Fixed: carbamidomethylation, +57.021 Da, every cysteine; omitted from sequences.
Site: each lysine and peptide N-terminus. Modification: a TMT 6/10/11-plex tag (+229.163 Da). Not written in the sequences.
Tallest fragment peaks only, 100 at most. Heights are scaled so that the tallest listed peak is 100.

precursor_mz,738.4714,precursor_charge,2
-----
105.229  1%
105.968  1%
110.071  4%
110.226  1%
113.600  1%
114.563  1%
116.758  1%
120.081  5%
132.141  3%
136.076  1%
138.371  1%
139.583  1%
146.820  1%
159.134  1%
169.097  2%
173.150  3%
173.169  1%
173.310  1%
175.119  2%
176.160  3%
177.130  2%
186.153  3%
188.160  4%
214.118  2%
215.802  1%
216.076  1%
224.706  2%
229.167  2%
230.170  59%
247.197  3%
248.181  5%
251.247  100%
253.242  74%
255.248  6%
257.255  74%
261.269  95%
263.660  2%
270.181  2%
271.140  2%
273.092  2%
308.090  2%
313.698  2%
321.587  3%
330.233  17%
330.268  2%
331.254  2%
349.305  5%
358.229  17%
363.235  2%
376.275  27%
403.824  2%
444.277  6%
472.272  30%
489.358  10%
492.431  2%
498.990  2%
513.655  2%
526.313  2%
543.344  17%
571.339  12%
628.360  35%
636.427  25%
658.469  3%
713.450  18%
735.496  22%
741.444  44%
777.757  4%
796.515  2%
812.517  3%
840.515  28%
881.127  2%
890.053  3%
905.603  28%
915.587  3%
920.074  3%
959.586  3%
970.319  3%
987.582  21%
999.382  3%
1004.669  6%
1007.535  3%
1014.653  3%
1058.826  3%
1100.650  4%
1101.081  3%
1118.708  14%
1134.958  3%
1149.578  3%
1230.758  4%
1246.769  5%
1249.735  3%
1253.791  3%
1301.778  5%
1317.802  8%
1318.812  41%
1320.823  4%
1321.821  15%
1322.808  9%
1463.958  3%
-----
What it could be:
1. QNVGIVFLK: 99%
Modifications: only the fixed ones; Molecular formula: C64[13C]8H120N14[15N]2O16; Precursor error: +0.4 ppm; Bonds covered: 8 of 8; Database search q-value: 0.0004; Neutral mass: 1474.928 Da; Stretches of unproven order: none
Annotation: 120.081 [imm F], 230.170 [intact tag], 270.181 [int VGI], 271.140 [int NVG], 330.233 [a1], 358.229 [b1], 376.275 [y1], 444.277 [a2], 472.272 [b2], 489.358 [y2], 543.344 [a3], 571.339 [b3], 628.360 [b4], 636.427 [y3], 713.450 [a5], 735.496 [y4], 741.444 [b5], 812.517 [a6], 840.515 [b6], 905.603 [y6], 959.586 [a7], 987.582 [b7], 1004.669 [y7], 1118.708 [y8]

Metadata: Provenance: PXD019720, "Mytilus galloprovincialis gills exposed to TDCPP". The analysed material came from Mytilus galloprovincialis. Recorded for this sample: run type: fraction series; material: gills; mixed conditions: control, solvent control (acetone) and TDCPP 10 µg/L at 7 and 28 days; extract: high pH reversed-phase peptide fraction; fraction: fraction 8. Cleavage enzyme: trypsin. Instrument for these spectra: LTQ Orbitrap Elite.